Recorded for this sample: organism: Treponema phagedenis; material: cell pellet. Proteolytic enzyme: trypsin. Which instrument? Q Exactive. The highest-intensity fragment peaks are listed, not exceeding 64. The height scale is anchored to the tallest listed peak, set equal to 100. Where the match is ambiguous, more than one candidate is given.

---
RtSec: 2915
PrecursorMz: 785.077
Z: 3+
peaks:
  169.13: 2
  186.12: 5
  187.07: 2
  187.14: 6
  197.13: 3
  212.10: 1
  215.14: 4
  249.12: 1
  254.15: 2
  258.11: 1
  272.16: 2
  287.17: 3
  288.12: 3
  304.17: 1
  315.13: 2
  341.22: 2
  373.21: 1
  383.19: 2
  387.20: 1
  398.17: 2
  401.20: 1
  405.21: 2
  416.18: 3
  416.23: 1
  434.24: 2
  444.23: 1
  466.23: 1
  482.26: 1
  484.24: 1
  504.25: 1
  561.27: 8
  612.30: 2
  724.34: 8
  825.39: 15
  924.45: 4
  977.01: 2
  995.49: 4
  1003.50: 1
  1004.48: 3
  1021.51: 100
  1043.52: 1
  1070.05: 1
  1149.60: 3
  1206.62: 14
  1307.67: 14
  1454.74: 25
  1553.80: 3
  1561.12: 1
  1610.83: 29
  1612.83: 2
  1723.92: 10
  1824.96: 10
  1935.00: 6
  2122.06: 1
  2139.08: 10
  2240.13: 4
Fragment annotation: 186.12 (internal GK); 187.07 (internal GE); 187.14 (a2); 197.13 (b2-H2O); 215.14 (b2); 249.12 (internal FT); 254.15 (b3-H2O); 258.11 (internal EQ); 272.16 (b3); 287.17 (internal TGK); 288.12 (internal TGE); 304.17 (internal GVF); 315.13 (internal GEQ); 373.21 (a4); 383.19 (b4-H2O); 401.20 (b4); 405.21 (internal GVFT); 416.18 (internal TGEQ); 434.24 (internal FTGK); 504.25 (y5); 561.27 (y6); 612.30 (b6-H2O); 724.34 (y7); 825.39 (y8); 924.45 (y9); 977.01 (y19^2); 1003.50 (y10-H2O); 1004.48 (y10-NH3); 1021.51 (y10); 1070.05 (y21^2); 1149.60 (y11); 1206.62 (y12); 1307.67 (y13); 1454.74 (y14); 1553.80 (y15); 1610.83 (y16); 1723.92 (y17); 1824.96 (y18); 1935.00 (y19-H2O); 2139.08 (y21); 2240.13 (y22)
Ranking:
1) LTGEQTIGVFTGKPVTYGGSQGR | 99%
PTMs: none
Cleavages seen: 18 of 22
Protein match: Glutamate dehydrogenase (gluD, A0A0B7GUB4)
Residues: 165-187
Residues whose order the peaks leave open: G19-R23